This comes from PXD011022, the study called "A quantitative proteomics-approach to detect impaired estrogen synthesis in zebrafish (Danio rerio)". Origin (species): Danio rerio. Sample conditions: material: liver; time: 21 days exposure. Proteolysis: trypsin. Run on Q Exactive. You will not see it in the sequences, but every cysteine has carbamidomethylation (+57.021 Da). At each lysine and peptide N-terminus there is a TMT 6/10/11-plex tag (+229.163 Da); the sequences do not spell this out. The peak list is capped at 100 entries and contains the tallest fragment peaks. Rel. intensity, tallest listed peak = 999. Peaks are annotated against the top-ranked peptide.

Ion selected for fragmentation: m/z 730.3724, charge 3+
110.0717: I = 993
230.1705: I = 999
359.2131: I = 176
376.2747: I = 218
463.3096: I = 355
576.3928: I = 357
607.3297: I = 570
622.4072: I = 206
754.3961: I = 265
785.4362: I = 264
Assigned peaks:
230.1705	whole tag
110.0717	imm(H)
607.3297	b3
576.3928	y3
463.3096	y2
754.3961	b4
376.2747	y1
359.2131	b1
Best candidate: EFTFHGDCNYLLSK (prob. 0.90)
Chemical formula: C94[13C]8H151N21[15N]2O28S; Monoisotopic mass: 2188.1029 Da; Intensity explained: 89%; Cleavages seen: 6 of 13; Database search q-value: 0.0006; Species: Danio rerio; Precursor neutral mass: 2188.095 Da